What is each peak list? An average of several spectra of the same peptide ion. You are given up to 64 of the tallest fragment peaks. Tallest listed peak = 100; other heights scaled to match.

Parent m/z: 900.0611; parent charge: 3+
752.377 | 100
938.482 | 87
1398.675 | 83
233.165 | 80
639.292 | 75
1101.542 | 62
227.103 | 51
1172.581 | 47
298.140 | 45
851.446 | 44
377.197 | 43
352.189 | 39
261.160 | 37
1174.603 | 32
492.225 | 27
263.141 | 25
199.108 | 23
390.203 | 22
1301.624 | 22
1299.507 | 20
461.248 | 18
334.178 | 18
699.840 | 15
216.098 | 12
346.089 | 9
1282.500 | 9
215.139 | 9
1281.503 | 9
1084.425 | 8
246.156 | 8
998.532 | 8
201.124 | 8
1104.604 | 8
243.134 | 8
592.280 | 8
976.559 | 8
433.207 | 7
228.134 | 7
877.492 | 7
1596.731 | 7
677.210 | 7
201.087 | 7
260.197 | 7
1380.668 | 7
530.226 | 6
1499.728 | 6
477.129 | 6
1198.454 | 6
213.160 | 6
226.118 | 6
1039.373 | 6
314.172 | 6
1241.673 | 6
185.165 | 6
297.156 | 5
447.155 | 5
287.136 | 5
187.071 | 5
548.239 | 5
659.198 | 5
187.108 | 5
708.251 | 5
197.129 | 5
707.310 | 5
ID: FIEAMDDDFN(deam)TPEAYSVLFDMAR
How sure: firm
Modifications: deamidation on N10; Intensity explained: 77%; Stretches of unproven order: F1-I2, A4-M5, D7-F9, A22-R23
Peaks accounted for:
- y2 +AR, 246.16
- y3 +M, 377.20
- y4 +D, 492.23
- y5 +F, 639.29
- y6 +L, 752.38
- y7 +V, 851.45
- y8 +S, 938.48
- y9 +Y, 1101.54
- y10 +A, 1172.58
- y11 +E, 1301.62
- y12 +P, 1398.68
- y12++, 699.84
- y13 +T, 1499.73
- b2 +FI, 261.16
- b3 +E, 390.20
- b5 +AM, 592.28
- b6 +D, 707.31
- b9 +DDF, 1084.43
- y12-H2O, 1380.67
- y14-H2O, 1596.73
- b11-H2O, 1282.50
- a2, 233.17
- int. VL-CO, 185.17
- int. SV, 187.11
- int. TP, 199.11
- int. EA, 201.09
- int. VL, 213.16
- int. IE-CO, 215.14
- int. PE, 227.10
- int. IE, 243.13
- int. PEA, 298.14
- int. IEA, 314.17
- int. DDD, 346.09
- int. EAMD, 447.16
- int. MDDD, 477.13
- int. PEAYS, 548.24

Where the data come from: Organism: Escherichia coli. MS2 fragmentation method: HCD.